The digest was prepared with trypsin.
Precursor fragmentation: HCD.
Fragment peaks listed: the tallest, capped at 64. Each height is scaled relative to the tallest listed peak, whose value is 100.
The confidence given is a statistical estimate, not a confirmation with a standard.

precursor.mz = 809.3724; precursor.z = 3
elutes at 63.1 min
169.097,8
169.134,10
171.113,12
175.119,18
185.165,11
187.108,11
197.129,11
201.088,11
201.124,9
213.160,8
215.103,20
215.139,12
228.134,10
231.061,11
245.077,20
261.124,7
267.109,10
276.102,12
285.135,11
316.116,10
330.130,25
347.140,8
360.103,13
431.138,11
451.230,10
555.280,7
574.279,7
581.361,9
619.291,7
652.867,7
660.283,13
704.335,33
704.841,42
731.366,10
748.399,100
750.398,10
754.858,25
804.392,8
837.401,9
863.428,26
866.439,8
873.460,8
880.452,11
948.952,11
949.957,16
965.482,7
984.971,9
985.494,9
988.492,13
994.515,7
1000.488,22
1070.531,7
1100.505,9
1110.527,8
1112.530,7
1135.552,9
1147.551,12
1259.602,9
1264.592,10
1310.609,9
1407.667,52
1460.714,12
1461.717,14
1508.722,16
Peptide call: VDDEASGMITPYFHDPTVFER
Match probability: 99%
Mods: none
Elemental formula: C108H156N26O36S
Calculated monoisotopic mass: 2425.0896 Da
Mass error: +2.4 ppm
Intensity explained: 64%
Bond coverage: 12 of 20
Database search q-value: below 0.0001
Neutral mass: 2425.095 Da
Residues whose order the peaks leave open: V1-D2, E4-A5, S6-I9, P16-V18, F19-E20
Fragment annotation: y(6) = 748.399; y(11) = 1407.667; y(11)^2 13C = 704.841; y(11)^2 = 704.335; y(7) = 863.428; b(3) = 330.130; y(12)^2 = 754.858; y(8) = 1000.488; b(2) = 215.103; DE internal = 245.077; y(1) = 175.119; y(12) = 1508.722; DDE internal = 360.103; IT internal = 215.139; y(9) = 1147.551; SGM internal = 276.102; FH internal = 285.135; IT-H2O internal = 197.129; EA internal = 201.088; a(2) = 187.108; DD internal = 231.061; y(16)^2 = 948.952; y(6)-NH3 = 731.366; y(3) = 451.230; DEA internal = 316.116; y(10) = 1310.609; TV internal = 201.124; ASGM internal = 347.140; PY internal = 261.124; y(9)^2 = 574.279